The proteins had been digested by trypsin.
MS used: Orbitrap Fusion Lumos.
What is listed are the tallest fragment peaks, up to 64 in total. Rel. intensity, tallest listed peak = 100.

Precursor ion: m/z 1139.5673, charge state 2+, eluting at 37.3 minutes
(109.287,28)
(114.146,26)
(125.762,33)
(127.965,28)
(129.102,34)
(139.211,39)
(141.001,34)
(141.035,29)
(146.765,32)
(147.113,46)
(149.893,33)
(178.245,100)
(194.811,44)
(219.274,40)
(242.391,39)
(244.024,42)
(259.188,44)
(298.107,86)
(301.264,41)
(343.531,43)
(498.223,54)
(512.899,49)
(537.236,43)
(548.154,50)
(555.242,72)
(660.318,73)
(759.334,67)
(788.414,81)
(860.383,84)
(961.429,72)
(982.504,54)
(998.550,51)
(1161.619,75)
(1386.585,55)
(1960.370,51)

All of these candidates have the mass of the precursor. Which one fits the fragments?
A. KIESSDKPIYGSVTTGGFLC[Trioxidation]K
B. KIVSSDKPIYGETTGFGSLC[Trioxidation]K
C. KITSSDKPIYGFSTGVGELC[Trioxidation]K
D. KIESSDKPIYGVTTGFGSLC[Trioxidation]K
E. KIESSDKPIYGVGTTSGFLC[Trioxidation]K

The answer is D, KIESSDKPIYGVTTGFGSLC[Trioxidation]K. b and y ions matched: 6 for A, 7 for B, 2 for C, 11 for D and 7 for E.

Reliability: 90%
Annotated peaks: [(147.113, "y1"), (298.107, "y2"), (498.223, "y4"), (555.242, "y5"), (759.334, "y7"), (860.383, "y8"), (961.429, "y9"), (660.318, "b6"), (788.414, "b7"), (998.550, "b9"), (1161.619, "b10"), (129.102, "y1-H2O"), (537.236, "y5-H2O"), (982.504, "b19-NH3²⁺")]